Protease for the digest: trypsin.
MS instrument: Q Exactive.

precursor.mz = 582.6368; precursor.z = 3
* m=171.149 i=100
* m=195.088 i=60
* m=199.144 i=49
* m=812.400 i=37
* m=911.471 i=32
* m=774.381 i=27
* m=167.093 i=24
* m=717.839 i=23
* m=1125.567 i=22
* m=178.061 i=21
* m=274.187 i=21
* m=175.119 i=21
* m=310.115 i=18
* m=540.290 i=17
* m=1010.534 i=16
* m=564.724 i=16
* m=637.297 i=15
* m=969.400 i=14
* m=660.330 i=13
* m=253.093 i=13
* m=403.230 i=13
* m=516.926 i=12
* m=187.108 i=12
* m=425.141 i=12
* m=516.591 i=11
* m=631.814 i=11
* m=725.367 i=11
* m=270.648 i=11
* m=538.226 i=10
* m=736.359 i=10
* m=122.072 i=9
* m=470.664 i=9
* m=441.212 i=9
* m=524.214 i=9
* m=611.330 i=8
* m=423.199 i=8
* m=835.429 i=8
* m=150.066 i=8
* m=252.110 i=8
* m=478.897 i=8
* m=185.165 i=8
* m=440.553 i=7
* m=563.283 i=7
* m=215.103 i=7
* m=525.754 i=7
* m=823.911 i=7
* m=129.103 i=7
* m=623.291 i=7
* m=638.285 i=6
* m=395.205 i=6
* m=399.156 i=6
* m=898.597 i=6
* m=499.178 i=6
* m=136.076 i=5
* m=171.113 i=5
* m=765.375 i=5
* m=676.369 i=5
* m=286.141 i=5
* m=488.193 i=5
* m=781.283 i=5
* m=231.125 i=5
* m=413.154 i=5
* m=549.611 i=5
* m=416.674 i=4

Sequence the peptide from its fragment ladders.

With a charge of 3+, the precursor at m/z 582.6368 amounts to 1744.889 Da as a neutral molecule.

y series from the C-terminal end, starting value H2O + H+ (19.018):
y1 175.119: +156.101 = R
y2 274.187: +99.068 = V
y3 403.230: +129.043 = E
y4 540.290: +137.060 = H
y5 611.330: +71.040 = A
y6 725.367: +114.037 = N
y7 812.400: +87.033 = S
y8 911.471: +99.071 = V
y9 1010.534: +99.063 = V
y10 1125.567: +115.033 = D
Interval from the last y ion to the full peptide (MH+): 620.33 = a gap of unknown composition

We read the b series from the N-terminus, starting from a proton (1.007):
b2 199.144: +198.137 = a gap consistent with V + V
b 736.359: +537.215 = a gap of unknown composition
b 835.429: +99.070 = V

Between the cleavages of b 199.144 and y 1125.567, by the precursor mass: 422.19 = a gap of unknown composition

What the steps support is (198.137 Da)(422.19 Da)DVVSNAHEVR; they leave the rest open.

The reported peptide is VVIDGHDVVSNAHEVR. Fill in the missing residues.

- VV: calculated 198.137, observed 198.137
- IDGH: calculated 422.191, observed 422.19
Its calculated mass is 1744.886 Da, and the precursor gives 1744.889.

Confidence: very strong, 99%
Peaks accounted for:
167.093 → int. GH-CO
171.149 → a2
175.119 → y1
187.108 → int. VS
195.088 → int. GH
199.144 → b2
215.103 → int. DV
253.093 → int. HD
270.648 → y4²⁺
274.187 → y2
286.141 → int. IDG
310.115 → int. DGH
403.230 → y3
423.199 → int. IDGH
425.141 → int. DGHD
478.897 → y13³⁺
516.591 → y14³⁺
516.926 → y14³⁺ isotope
540.290 → y4
549.611 → y15³⁺
563.283 → y10²⁺
611.330 → y5
631.814 → y11²⁺
660.330 → y12²⁺
717.839 → y13²⁺
725.367 → y6
736.359 → b7
765.375 → y14-H2O²⁺
774.381 → y14²⁺
812.400 → y7
823.911 → y15²⁺
835.429 → b8
911.471 → y8
1010.534 → y9
1125.567 → y10